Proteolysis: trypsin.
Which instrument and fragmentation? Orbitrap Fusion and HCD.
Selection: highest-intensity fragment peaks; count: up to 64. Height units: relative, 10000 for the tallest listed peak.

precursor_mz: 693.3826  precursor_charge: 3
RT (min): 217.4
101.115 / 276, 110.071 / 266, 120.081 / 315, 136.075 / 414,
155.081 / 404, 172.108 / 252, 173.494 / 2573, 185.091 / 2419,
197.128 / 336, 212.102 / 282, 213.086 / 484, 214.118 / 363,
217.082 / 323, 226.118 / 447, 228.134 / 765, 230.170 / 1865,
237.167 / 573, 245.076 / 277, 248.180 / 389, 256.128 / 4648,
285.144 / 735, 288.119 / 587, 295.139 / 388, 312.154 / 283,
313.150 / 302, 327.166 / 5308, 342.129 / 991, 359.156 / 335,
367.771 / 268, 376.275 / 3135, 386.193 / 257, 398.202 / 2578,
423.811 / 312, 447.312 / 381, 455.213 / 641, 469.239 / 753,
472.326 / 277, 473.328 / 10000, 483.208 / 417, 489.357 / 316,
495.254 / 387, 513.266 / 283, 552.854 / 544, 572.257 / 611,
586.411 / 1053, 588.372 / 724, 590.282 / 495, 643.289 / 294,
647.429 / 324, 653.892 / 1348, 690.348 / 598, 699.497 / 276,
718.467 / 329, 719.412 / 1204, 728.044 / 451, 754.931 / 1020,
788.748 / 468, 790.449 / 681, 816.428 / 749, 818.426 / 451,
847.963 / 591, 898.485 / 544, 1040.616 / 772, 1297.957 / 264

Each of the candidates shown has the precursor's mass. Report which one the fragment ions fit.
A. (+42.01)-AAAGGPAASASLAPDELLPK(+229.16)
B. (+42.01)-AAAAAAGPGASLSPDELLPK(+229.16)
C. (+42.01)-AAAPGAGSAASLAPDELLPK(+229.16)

Best fit: B

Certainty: confident, 99%
Assignments:
  473.328 y2
  327.166 b4
  256.128 b3
  376.275 y1
  398.202 b5
  185.091 b2
  230.170 intact tag
  719.412 y12-18^2
  586.411 y3
  342.129 int(PDE)
  1040.616 y7
  228.134 a3
  469.239 b6
  455.213 int(PDEL)
  237.167 y2^2
  213.086 int(PD)
  226.118 int(AGP)
  155.081 int(GP)
  214.118 int(AAA)
  217.082 int(DE-28)
  313.150 int(PGAS)
  513.266 int(PGASLS)
  212.102 int(GPG)
  245.076 int(DE)
  699.497 y4